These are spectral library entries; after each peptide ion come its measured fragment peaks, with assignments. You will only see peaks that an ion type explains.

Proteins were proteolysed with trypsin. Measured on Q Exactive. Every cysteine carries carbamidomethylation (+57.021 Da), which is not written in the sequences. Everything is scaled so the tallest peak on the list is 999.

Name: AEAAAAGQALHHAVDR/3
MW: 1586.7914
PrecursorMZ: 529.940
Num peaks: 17
367.691 81 y6++
415.225 62 y7-H2O++
459.749 42 y8++
460.249 154 y4
542.256 68 b7
552.289 53 y10++
580.286 50 y5-NH3
587.813 123 y11++
597.310 205 y5
658.855 55 y13++
685.367 93 y14-H2O++
918.497 54 y8
1046.552 69 y9
1103.577 90 y10
1245.646 658 y12
1316.677 426 y13
1387.715 999 y14
Estimated probability: 0.99

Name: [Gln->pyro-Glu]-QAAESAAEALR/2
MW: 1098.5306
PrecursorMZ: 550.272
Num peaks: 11
288.201 66 y2
359.245 141 y3
488.282 185 y4
541.227 70 b6
541.271 159 precursor-H2O++
541.318 120 y5-H2O
559.323 276 y5
613.330 120 y6-NH3
630.358 999 y6
717.383 983 y7
812.340 50 b9
Estimated probability: 0.99